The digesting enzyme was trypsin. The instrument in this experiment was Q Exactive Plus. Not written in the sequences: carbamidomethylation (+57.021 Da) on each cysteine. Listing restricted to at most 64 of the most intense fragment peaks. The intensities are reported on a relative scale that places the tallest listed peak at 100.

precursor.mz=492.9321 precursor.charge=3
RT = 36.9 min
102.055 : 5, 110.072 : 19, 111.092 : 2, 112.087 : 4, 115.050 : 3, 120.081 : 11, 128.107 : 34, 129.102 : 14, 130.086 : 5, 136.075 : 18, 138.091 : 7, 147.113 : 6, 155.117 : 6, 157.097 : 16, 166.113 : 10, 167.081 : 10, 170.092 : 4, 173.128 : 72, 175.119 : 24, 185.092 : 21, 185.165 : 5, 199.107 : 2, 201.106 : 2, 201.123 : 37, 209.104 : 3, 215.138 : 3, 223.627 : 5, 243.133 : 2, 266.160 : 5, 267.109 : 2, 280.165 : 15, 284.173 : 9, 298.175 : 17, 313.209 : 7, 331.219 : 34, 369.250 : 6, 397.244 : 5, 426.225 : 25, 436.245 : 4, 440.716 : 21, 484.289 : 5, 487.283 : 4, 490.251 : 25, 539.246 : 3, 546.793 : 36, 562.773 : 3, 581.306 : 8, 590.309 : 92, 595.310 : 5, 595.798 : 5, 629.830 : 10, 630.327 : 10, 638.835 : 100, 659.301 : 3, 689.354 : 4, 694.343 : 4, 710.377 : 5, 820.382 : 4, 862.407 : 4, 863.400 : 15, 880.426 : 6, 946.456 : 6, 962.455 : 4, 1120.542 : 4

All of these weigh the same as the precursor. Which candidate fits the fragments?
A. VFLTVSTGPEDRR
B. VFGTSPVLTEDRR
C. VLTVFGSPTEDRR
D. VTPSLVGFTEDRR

D. b and y ions matched to peaks: 5 for A, 5 for B, 5 for C and 13 for D.

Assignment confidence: 99%
Matched peaks: y1 +R 175.119, y2 +R 331.219, y2++ 166.113, y3++ +D 223.627, y7 880.426, y7++ 440.716, y8++ +V 490.251, y9++ +L 546.793, y10++ +S 590.309, y11++ +P 638.835, y11+++ 426.225, y12++ +T 689.354, b2 +VT 201.123, b3 +P 298.175, y2-H2O 313.209, y7-H2O 862.407, y7-NH3 863.400, y10-H2O++ 581.306, y11-H2O++ 629.830, y11-NH3++ 630.327, b3-H2O 280.165, a2 173.128, internal VG-CO 129.102, internal VG 157.097, internal PS-H2O 167.081, internal PS 185.092, internal TP 199.107, internal PSLV 397.244, immonium E 102.055, immonium R-NH3 112.087, immonium F 120.081